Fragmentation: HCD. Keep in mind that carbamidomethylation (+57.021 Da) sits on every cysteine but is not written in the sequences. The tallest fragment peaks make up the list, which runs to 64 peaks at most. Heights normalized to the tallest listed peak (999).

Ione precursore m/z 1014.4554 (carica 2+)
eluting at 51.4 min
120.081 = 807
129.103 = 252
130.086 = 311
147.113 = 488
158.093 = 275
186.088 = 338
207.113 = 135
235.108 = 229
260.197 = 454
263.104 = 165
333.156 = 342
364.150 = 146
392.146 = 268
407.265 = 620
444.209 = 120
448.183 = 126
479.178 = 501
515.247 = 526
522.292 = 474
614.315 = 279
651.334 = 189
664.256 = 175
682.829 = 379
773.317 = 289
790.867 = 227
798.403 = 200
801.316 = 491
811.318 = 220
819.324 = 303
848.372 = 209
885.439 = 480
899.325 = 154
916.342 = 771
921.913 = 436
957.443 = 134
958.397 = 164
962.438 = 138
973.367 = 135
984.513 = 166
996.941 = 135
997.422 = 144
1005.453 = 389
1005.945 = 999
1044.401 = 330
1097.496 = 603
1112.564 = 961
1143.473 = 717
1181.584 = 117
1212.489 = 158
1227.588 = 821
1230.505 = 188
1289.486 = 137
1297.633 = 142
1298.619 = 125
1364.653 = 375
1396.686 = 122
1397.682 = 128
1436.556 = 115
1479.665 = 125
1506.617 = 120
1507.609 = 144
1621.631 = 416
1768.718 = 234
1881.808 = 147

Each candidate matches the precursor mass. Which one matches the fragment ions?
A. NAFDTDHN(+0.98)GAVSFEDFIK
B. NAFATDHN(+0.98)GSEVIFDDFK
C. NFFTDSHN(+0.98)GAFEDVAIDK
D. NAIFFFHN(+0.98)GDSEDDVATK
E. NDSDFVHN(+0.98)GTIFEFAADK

Answer: A

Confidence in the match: 99%
Interpreted peaks: 120.081 (Imm-F), 129.103 (y1-18), 130.086 (y1-17), 147.113 (y1), 158.093 (a2), 186.088 (b2), 207.113 (int. SF-28), 235.108 (int. SF), 260.197 (y2), 263.104 (int. FD), 333.156 (b3), 364.150 (int. FDT), 392.146 (int. FED), 407.265 (y3), 448.183 (b4), 479.178 (int. FDTD), 522.292 (y4), 651.334 (y5), 664.256 (b6), 682.829 (y12(2+)), 773.317 (a7), 790.867 (y14(2+)), 798.403 (y6), 801.316 (b7), 811.318 (b15(2+)), 848.372 (y15(2+)), 885.439 (y7), 899.325 (b8-17), 916.342 (b8), 921.913 (y16(2+)), 957.443 (y17(2+)), 973.367 (b9), 984.513 (y8), 1005.453 (precursor-18(2+)), 1005.945 (precursor-17(2+)), 1044.401 (b10), 1112.564 (y10), 1143.473 (b11), 1212.489 (b12-18), 1227.588 (y11), 1230.505 (b12), 1364.653 (y12), 1479.665 (y13), 1506.617 (b14), 1507.609 (b14+i), 1621.631 (b15), 1768.718 (b16), 1881.808 (b17)